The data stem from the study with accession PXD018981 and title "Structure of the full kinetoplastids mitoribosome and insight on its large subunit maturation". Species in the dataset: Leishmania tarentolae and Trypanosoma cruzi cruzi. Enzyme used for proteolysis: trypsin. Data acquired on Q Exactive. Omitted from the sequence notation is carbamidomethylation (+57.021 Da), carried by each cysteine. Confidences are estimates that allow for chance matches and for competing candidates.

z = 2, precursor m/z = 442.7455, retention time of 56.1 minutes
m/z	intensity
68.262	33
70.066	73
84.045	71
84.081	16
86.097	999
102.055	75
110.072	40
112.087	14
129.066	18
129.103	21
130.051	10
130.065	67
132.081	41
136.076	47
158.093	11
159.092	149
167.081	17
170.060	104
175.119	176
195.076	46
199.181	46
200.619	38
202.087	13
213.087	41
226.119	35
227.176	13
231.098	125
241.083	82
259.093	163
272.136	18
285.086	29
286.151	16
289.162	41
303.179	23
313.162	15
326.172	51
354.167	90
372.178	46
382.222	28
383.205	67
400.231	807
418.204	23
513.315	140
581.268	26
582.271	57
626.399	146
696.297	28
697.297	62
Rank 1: EELLPQR [99%]
Modified residues: none
Calculated monoisotopic mass: 883.4763 Da
Mass error: +0.1 ppm
Matched intensity: 76%
Source protein: Ribosomal protein L9 domain-containing protein (LtaPh_0802300, A0A640K9C0)
Neutral mass: 883.476 Da
Ion assignments:
| m/z | ion |
|---|---|
| 175.12 | y1 +R |
| 303.18 | y2 +Q |
| 400.23 | y3 +P |
| 513.32 | y4 +L |
| 626.40 | y5 +L |
| 259.09 | b2 +EE |
| 372.18 | b3 +L |
| 158.09 | y1-NH3 |
| 286.15 | y2-NH3 |
| 382.22 | y3-H2O |
| 383.21 | y3-NH3 |
| 241.08 | b2-H2O |
| 354.17 | b3-H2O |
| 102.06 | a1 |
| 231.10 | a2 |
| 199.18 | internal-LL-CO |
| 226.12 | internal-PQ |
| 227.18 | internal-LL |
| 70.07 | imm. P |
| 84.05 | imm. E-H2O |
| 86.10 | imm. L/I |
| 112.09 | imm. R-NH3 |